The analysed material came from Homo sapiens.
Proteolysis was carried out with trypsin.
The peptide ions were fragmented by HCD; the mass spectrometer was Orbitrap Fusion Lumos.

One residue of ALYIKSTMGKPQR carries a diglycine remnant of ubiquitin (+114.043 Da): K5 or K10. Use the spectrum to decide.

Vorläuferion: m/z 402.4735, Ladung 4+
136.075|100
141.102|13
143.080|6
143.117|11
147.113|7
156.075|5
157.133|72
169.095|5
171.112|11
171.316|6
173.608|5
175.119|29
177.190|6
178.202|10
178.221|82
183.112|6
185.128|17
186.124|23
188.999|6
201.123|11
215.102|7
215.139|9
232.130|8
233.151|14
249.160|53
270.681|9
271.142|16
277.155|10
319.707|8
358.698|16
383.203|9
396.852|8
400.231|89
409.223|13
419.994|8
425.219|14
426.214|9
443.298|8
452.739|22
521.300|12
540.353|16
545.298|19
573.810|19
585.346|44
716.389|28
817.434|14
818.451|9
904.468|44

Ion evidence (y5 at 585.346, y6 at 716.389 and y8 at 904.468) fits K5, not K10. It sits on K5: ALYIK[+114.0429]STMGKPQR.

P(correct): 0.99
Annotated peaks:
immonium Y	136.075
a2	157.133
y1	175.119
b2	185.128
int GK	186.124
int LY-CO	249.160
int LY	277.155
y6(2+)	358.698
y3-NH3	383.203
y3	400.231
y7(2+)	409.223
y8(2+)	452.739
y9(2+)	573.810
y5	585.346
y6	716.389
y7	817.434
y8	904.468